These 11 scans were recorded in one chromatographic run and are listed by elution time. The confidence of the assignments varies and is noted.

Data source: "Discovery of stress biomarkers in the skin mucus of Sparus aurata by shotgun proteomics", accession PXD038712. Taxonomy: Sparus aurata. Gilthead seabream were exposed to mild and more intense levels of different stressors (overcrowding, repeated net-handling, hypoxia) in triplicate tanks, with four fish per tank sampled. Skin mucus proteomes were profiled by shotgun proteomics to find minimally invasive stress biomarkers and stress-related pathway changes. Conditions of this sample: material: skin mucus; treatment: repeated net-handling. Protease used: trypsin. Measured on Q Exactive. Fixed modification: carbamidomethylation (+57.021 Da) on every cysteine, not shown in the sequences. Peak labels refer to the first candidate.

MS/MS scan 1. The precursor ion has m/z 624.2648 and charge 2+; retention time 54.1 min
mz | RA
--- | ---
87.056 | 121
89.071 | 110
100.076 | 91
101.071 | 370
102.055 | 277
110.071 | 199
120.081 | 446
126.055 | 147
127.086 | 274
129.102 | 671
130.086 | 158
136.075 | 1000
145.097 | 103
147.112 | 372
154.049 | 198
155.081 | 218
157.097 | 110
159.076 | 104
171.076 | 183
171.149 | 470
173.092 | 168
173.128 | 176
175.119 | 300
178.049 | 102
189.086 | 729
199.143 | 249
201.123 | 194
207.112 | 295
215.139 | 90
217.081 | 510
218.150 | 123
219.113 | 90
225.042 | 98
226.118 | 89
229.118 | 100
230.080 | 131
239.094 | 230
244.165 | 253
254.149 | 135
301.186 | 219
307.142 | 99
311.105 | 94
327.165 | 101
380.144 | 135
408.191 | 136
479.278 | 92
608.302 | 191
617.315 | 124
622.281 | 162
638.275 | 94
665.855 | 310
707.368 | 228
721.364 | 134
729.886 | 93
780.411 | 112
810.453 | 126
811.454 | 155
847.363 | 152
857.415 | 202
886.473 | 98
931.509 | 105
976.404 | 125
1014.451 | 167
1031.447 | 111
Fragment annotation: 147.112 -> y1 | 244.165 -> y2 | 301.186 -> y3 | 608.302 -> y6 | 1031.447 -> y9 | 217.081 -> b2 | 380.144 -> b3 | 129.102 -> y1-H2O | 130.086 -> y1-NH3 | 189.086 -> a2 | 102.055 -> imm E | 136.075 -> imm Y
Interpretation: SEYMEGSYGPK
Conf.: favoured, 75%

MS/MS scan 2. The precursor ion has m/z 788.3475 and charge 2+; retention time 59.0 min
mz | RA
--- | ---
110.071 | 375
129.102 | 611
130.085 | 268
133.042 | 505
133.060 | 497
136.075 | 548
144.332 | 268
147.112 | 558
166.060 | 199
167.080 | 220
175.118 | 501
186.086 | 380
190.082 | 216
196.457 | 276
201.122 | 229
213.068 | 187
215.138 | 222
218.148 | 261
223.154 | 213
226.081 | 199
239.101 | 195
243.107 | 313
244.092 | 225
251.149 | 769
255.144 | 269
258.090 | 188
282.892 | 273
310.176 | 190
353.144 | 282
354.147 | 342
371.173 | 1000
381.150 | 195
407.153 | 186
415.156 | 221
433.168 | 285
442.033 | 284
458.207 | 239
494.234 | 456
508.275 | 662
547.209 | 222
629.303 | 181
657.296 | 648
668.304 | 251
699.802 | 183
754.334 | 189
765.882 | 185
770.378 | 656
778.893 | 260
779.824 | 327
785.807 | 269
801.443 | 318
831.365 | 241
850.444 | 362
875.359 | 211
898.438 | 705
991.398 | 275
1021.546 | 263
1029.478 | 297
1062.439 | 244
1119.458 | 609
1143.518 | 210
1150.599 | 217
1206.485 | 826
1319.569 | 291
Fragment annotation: 133.060 -> y1 | 190.082 -> y2 | 433.168 -> y4 | 547.209 -> y5 | 251.149 -> b2 | 494.234 -> b4 | 657.296 -> b5 | 770.378 -> b6 | 898.438 -> b7 | 1029.478 -> b8 | 1143.518 -> b9 | 415.156 -> y4-H2O | 223.154 -> a2 | 629.303 -> a5 | 779.824 -> p-NH3++ | 381.150 -> internal HNE | 407.153 -> internal NEY | 110.071 -> imm H | 136.075 -> imm Y
Interpretation: LHNEYLQMNQN[Deamidated]GN
Conf.: secure, 98%
Source protein: Cysteine--tRNA ligase, cytoplasmic (CARS1, A0A671X7Q2)

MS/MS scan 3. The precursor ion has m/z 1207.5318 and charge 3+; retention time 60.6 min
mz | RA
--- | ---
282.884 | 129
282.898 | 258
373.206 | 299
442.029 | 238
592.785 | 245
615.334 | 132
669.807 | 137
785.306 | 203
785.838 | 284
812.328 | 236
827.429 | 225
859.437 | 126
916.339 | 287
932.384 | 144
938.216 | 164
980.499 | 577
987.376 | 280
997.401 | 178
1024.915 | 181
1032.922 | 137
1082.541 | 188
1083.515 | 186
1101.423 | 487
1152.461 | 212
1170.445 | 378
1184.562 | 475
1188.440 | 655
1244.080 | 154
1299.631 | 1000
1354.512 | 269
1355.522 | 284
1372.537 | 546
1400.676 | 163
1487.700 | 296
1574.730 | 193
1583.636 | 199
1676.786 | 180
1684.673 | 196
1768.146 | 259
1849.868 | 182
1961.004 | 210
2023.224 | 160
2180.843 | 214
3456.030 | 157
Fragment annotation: 859.437 -> y7 | 1299.631 -> y11 | 1400.676 -> y12 | 1487.700 -> y13 | 1574.730 -> y14 | 1849.868 -> y17 | 785.306 -> b8 | 916.339 -> b9 | 987.376 -> b10 | 1101.423 -> b11 | 1188.440 -> b12 | 1372.537 -> b14 | 1583.636 -> b16 | 1684.673 -> b17 | 1184.562 -> y10-H2O | 592.785 -> y10-H2O++ | 1170.445 -> b12-H2O | 1354.512 -> b14-H2O | 1355.522 -> b14-NH3 | 1152.461 -> b24-H2O++
Interpretation: SDSSPSSHMANSPSPNTSSSTSSTPSQQYTHLQTP
Conf.: probable, 90%
Source protein: Myotubularin (MTM1, A0A671WI66); Specificity: one end was not made by the enzyme

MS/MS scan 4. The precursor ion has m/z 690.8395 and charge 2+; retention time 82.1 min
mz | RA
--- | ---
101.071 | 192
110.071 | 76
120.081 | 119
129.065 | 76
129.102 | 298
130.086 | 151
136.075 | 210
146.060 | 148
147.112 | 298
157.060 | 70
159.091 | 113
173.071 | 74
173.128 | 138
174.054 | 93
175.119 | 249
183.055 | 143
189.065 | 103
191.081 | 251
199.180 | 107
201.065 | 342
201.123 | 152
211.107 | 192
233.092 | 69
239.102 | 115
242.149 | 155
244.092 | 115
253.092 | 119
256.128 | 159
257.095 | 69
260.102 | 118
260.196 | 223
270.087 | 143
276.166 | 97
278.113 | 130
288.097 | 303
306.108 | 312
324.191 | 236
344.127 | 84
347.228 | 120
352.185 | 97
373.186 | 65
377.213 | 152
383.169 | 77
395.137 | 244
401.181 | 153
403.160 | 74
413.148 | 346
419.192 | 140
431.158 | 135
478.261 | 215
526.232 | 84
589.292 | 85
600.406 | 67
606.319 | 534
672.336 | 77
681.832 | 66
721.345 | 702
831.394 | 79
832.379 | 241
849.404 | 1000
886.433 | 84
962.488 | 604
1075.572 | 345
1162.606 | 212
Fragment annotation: 175.119 -> y1 | 276.166 -> y2 | 377.213 -> y3 | 478.261 -> y4 | 606.319 -> y5 | 721.345 -> y6 | 849.404 -> y7 | 962.488 -> y8 | 1075.572 -> y9 | 1162.606 -> y10 | 306.108 -> b2 | 419.192 -> b3 | 589.292 -> y5-NH3 | 831.394 -> y7-H2O | 832.379 -> y7-NH3 | 288.097 -> b2-H2O | 401.181 -> b3-H2O | 191.081 -> a1 | 278.113 -> a2 | 681.832 -> p-H2O++ | 173.128 -> internal SL-CO | 201.123 -> internal SL | 242.149 -> internal LQ | 244.092 -> internal QD | 101.071 -> imm Q | 159.091 -> imm W
Interpretation: W[Dioxidation]SLLQDQTTTR
Conf.: probable, 90%

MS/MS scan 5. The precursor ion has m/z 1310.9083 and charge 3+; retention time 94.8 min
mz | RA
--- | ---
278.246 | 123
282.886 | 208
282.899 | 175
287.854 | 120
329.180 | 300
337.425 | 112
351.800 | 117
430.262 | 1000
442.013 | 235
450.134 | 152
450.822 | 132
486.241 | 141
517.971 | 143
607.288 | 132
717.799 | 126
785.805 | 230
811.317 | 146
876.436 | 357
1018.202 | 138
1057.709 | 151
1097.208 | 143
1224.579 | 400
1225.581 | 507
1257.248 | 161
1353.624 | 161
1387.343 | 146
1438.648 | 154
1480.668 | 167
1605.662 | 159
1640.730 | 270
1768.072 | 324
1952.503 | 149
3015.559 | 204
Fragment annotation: 430.262 -> y4 | 876.436 -> y9 | 1224.579 -> y12 | 1353.624 -> y13 | 1640.730 -> y16 | 329.180 -> b3 | 607.288 -> b5 | 1225.581 -> y12 iso1
Interpretation: LTNMFMGKPEDGSAGESYQNMDATEGYQGSSSQPVSK at M+2
Conf.: uncertain, 55%

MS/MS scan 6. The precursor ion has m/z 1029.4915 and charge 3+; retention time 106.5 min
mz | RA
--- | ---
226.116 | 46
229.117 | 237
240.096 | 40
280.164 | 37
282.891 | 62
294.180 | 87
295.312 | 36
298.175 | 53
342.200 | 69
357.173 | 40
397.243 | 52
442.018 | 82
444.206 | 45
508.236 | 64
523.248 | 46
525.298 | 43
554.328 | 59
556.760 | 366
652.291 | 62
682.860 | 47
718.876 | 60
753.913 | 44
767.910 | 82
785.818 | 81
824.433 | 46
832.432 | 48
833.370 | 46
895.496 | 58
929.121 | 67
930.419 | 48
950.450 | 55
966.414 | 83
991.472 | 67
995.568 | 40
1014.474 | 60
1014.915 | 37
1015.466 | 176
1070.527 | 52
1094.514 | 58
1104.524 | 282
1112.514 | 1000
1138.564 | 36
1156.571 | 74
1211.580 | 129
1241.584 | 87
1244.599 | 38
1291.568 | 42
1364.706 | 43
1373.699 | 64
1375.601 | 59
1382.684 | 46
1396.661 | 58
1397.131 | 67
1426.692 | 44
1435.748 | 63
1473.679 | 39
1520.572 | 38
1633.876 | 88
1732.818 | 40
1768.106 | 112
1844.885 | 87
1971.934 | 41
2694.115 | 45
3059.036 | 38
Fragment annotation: 294.180 -> y2 | 523.248 -> y4 | 1104.524 -> y9 | 1241.584 -> y10 | 833.370 -> b7 | 930.419 -> b8 | 1375.601 -> b12 | 1844.885 -> b17 | 991.472 -> b18++ | 1396.661 -> b25++
Interpretation: SVDYPRDPTTNEITAAIHPQLQDNDFK at M+1
Conf.: probable, 85%
Source protein: N-acyl-aromatic-L-amino acid amidohydrolase (LOC115583304, A0A671TVW0)

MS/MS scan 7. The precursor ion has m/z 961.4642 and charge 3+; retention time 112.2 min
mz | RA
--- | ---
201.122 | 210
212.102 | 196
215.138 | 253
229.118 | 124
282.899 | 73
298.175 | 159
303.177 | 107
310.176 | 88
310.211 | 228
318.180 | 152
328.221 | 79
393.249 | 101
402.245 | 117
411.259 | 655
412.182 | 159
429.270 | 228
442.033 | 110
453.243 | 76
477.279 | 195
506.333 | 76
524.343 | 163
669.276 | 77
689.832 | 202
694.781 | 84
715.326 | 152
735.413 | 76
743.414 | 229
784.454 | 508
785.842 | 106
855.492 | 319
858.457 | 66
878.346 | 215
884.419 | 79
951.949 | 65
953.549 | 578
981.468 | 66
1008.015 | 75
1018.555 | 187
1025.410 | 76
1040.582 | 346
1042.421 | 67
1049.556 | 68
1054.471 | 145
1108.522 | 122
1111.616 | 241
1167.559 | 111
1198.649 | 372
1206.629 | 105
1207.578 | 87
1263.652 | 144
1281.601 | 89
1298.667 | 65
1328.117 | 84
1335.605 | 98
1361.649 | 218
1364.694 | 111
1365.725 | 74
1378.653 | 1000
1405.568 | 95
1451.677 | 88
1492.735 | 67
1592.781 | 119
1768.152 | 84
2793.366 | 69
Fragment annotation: 303.177 -> y2 | 402.245 -> y3 | 743.414 -> y6 | 953.549 -> y8 | 477.279 -> y8++ | 1040.582 -> y9 | 1111.616 -> y10 | 1198.649 -> y11 | 201.122 -> b2 | 715.326 -> b8 | 298.175 -> internal SPI | 412.182 -> internal DPAQ | 453.243 -> internal PINQ
Interpretation: LSGAGVDDPAQQEDNWSASPINQVVQR at M+1
Conf.: probable, 85%
Source protein: RNA binding motif protein 33 (RBM33, A0A671VY49)

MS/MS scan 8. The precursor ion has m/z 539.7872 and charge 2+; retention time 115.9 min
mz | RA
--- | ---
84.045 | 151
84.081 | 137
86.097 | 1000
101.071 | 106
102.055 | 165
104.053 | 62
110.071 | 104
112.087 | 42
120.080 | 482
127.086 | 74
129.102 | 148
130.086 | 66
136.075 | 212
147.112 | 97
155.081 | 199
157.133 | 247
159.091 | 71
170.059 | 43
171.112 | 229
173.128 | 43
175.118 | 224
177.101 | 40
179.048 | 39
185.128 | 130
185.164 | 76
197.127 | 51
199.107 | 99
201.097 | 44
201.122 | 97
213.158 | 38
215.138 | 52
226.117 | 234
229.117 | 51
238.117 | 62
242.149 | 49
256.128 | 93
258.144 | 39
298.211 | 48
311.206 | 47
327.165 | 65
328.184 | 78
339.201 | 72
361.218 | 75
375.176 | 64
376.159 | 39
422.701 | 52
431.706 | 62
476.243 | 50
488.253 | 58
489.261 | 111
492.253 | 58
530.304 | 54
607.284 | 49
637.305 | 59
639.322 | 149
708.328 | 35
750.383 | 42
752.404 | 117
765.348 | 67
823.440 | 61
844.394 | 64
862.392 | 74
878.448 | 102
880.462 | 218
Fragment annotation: 175.118 -> y1 | 492.253 -> y3 | 639.322 -> y4 | 752.404 -> y5 | 823.440 -> y6 | 880.462 -> y7 | 489.261 -> y8++ | 199.107 -> b2 | 256.128 -> b3 | 327.165 -> b4 | 375.176 -> y2-H2O | 376.159 -> y2-NH3 | 238.117 -> b3-H2O | 171.112 -> a2 | 127.086 -> internal PG-CO | 155.081 -> internal PG | 157.133 -> internal AL-CO | 185.128 -> internal AL | 226.117 -> internal PGA | 242.149 -> internal GAL | 339.201 -> internal PGAL | 86.097 -> imm L/I | 112.087 -> imm R-NH3 | 120.080 -> imm F | 159.091 -> imm W
Interpretation: TPGALFVW[Dioxidation]R
Conf.: probable, 90%
Source protein: Scinderin like b (scinlb, A0A671XT38)

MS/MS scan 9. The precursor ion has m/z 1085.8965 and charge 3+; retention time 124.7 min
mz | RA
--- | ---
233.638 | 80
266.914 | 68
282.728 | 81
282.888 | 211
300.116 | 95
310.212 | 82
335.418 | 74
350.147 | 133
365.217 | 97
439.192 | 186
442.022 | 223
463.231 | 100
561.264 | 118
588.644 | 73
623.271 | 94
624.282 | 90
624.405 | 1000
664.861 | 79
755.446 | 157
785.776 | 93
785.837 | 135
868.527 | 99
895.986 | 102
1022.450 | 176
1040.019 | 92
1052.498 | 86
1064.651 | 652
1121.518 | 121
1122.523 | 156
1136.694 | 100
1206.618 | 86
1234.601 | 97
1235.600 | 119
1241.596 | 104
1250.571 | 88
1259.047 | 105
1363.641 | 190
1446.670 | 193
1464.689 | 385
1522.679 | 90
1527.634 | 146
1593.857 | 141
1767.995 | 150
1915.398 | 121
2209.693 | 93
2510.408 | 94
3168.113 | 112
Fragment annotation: 624.405 -> y6 | 755.446 -> y7 | 868.527 -> y8 | 1064.651 -> y10 | 895.986 -> y18++ | 439.192 -> b4 | 623.271 -> b6 | 1022.450 -> b10 | 1121.518 -> b11 | 561.264 -> b11++ | 1234.601 -> b12 | 1363.641 -> b13 | 1464.689 -> b14 | 1446.670 -> b14-H2O | 1241.596 -> b25-H2O++ | 300.116 -> internal DPS | 310.212 -> internal PVL | 365.217 -> internal PPAV | 1122.523 -> b11 iso1 | 1235.600 -> b12 iso1
Interpretation: HSVDPSPSSQVLETPTPDSASAPVLMPPAVLK at M+1
Conf.: probable, 90%
Source protein: Phosphatase and actin regulator 4 (LOC115578915, A0A671UT62)

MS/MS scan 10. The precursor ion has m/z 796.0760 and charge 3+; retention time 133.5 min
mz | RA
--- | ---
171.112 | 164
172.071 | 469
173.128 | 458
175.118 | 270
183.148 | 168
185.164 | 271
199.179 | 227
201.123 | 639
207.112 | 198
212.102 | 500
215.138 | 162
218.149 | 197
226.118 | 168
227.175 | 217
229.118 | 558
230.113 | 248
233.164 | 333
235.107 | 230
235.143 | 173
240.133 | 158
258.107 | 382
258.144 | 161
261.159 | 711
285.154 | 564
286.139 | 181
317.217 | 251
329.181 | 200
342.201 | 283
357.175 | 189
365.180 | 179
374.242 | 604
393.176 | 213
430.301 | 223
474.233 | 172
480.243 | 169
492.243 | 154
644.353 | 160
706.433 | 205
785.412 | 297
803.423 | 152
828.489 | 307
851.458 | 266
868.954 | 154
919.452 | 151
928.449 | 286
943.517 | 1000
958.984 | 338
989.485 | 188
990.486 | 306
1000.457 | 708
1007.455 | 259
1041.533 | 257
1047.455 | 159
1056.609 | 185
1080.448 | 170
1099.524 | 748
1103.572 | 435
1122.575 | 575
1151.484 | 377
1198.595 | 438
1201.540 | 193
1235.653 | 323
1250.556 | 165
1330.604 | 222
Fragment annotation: 317.217 -> y3 | 430.301 -> y4 | 828.489 -> y8 | 943.517 -> y9 | 1056.609 -> y10 | 172.071 -> b2 | 285.154 -> b3 | 928.449 -> b8 | 1041.533 -> b9 | 1330.604 -> b11
Interpretation: NGLLTEHYICEIN[Deamidated]GQNVIGLK
Conf.: probable, 90%
Source protein: Syndecan binding protein (syntenin) 2 (sdcbp2, A0A671WV36)

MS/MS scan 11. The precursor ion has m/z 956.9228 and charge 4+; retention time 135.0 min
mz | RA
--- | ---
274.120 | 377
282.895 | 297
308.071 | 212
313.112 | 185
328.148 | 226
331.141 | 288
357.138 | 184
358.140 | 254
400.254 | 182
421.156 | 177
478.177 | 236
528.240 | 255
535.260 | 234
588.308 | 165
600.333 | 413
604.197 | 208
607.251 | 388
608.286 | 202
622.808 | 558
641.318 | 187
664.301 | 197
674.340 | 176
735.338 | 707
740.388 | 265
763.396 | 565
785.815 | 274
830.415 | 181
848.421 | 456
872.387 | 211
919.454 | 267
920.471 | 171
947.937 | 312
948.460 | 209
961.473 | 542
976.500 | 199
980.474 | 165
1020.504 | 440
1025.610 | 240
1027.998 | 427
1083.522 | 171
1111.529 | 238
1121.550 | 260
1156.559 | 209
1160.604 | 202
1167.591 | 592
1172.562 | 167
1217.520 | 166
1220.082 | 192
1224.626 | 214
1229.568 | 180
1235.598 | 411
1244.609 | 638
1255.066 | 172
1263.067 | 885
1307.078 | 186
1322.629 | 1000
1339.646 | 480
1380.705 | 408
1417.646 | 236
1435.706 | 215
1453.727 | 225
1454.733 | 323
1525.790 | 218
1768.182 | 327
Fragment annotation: 528.240 -> y4 | 641.318 -> y5 | 740.388 -> y6 | 1167.591 -> y10 | 1380.705 -> y12 | 961.473 -> y17++ | 1263.067 -> y23++ | 274.120 -> b2 | 607.251 -> b5-H2O | 357.138 -> internal SPGD | 604.197 -> internal PGDSSC
Interpretation: CITSYWDQSASPGDSSCPQCGVNVGLQEVLDEHK at M+1
Conf.: uncertain, 60%